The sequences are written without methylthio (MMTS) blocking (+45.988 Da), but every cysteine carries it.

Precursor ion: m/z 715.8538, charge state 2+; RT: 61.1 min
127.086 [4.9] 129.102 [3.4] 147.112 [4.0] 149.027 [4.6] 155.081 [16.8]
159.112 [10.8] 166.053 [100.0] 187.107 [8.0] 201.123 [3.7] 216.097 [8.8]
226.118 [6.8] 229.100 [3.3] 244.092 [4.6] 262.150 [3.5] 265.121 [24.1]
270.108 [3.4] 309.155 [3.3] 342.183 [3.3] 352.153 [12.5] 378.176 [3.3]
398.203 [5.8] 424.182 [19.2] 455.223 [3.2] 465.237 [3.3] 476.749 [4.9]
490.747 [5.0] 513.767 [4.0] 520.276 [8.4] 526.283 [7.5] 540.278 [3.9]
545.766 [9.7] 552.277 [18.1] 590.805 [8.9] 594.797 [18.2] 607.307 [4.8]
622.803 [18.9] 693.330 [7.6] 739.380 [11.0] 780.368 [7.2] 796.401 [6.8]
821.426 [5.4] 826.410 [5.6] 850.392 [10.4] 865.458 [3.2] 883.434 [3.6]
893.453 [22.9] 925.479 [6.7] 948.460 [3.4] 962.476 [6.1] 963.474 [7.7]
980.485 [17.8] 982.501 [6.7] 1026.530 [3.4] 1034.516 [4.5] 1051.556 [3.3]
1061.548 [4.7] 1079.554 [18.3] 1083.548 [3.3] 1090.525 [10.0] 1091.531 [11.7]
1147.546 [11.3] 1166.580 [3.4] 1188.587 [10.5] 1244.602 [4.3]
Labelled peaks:
- y1, 166.053
- y2, 265.121
- y3, 352.153
- y4, 465.237
- y6, 693.330
- y7, 821.426
- y10, 1090.525
- y10^2, 545.766
- y11, 1147.546
- y12, 1244.602
- y12^2, 622.803
- b2, 187.107
- b11, 1079.554
- b11^2, 540.278
- b12, 1166.580
- y2-64, 201.123
- y10-64, 1026.530
- y10-64^2, 513.767
- y11-64, 1083.548
- y12-64^2, 590.805
- b10-18, 948.460
- b11-18, 1061.548
- a2, 159.112
- a11, 1051.556
- internal-PG-28, 127.086
- internal-PG, 155.081
- internal-PM, 229.100
- internal-PGD, 270.108
- internal-PGPG, 309.155
- internal-PMI, 342.183
- internal-PGDK, 398.203
- internal-PGPGD, 424.182
- internal-PGPGDK, 552.277
- y10 iso1, 1091.531
Peptide call: VSPGPGDKPMISVM[Oxidation]
Conf.: almost certain, 99%
Monoisotopic mass: 1429.6945 Da
Precursor error: -1.0 ppm
Backbone bonds with an ion: 9 of 13
Measured neutral mass: 1429.693 Da
Peptide ends: one end was not made by the enzyme

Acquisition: The sample derives from Marchantia polymorpha. Proteolytic enzyme: trypsin. Mass spectrometer: Orbitrap Exploris 480. Fragmentation method: HCD.